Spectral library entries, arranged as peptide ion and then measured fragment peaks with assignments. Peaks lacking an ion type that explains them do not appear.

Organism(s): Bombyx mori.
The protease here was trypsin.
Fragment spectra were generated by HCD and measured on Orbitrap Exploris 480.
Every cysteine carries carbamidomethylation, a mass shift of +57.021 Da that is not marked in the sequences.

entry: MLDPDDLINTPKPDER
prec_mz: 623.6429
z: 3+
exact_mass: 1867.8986
mz_array: [175.12, 217.14, 245.13, 304.16, 503.92, 504.26, 516.24, 535.29, 644.34, 649.34, 706.86, 741.39, 755.38, 812.90, 842.44, 939.45, 956.48, 1069.57]
intensity_array: [22, 100, 19, 57, 9, 10, 16, 6, 21, 6, 8, 40, 31, 8, 18, 7, 42, 19]
annotation: ["y1", "a2", "b2", "y2", "y13+++", "y13+++ 13C", "y4", "y9++", "y5", "y11++", "y12++", "y6", "y13++", "y14++", "y7", "y8-NH3", "y8", "y9"]
Confidence: almost certain, 99%

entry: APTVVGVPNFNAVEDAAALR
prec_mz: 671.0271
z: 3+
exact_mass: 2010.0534
mz_array: [158.09, 169.10, 171.11, 173.13, 175.12, 181.10, 184.11, 197.13, 199.11, 201.12, 212.10, 229.12, 252.14, 262.12, 270.14, 271.18, 280.17, 285.16, 288.20, 298.18, 341.22, 342.22, 351.20, 359.17, 359.24, 369.21, 397.25, 430.28, 468.28, 473.22, 501.32, 507.29, 525.31, 544.25, 553.33, 596.38, 606.36, 616.34, 624.37, 643.32, 694.35, 727.37, 745.39, 835.47, 844.46, 915.49, 982.53, 1029.54, 1030.53]
intensity_array: [9, 9, 12, 8, 34, 8, 5, 6, 7, 16, 33, 8, 9, 11, 10, 7, 9, 7, 9, 9, 7, 5, 10, 9, 12, 14, 8, 16, 13, 20, 45, 5, 16, 21, 9, 13, 16, 51, 38, 7, 6, 10, 100, 17, 52, 27, 9, 13, 17]
annotation: ["y1-NH3", "b2", "AV internal", "TV-CO internal", "y1", "PT-H2O internal", "PN-CO internal", "VP internal", "PT internal", "TV internal", "PN internal", "VE internal", "b3-H2O", "NF internal", "b3", "y2-NH3", "PTV-H2O internal", "NAV internal", "y2", "PTV internal", "a4", "y3-NH3", "b4-H2O", "PNF internal", "y3", "b4", "PTVV internal", "y4", "b5", "PNFN internal", "y5", "b6-H2O", "b6", "PNFNA internal", "PTVVGV internal", "a7", "b7-H2O", "y6", "b7", "PNFNAV internal", "y13++", "y7-H2O", "y7", "b9", "y8", "y9", "b10", "y10", "y10 13C"]
Confidence: almost certain, 99%

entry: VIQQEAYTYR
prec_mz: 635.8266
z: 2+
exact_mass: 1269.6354
mz_array: [136.08, 158.09, 175.12, 185.17, 201.09, 213.16, 214.16, 242.15, 257.13, 321.16, 338.18, 341.22, 439.23, 520.74, 602.29, 673.33, 802.37, 930.43, 1040.49, 1041.47, 1058.49]
intensity_array: [36, 14, 92, 100, 13, 24, 7, 16, 11, 7, 12, 16, 28, 55, 37, 52, 59, 81, 12, 35, 84]
annotation: ["imm. Y", "y1-NH3", "y1", "a2", "EA internal", "b2", "IQ-CO internal", "IQ internal", "QQ internal", "y2-NH3", "y2", "b3", "y3", "y8-H2O++", "y4", "y5", "y6", "y7", "y8-H2O", "y8-NH3", "y8"]
Confidence: almost certain, 99%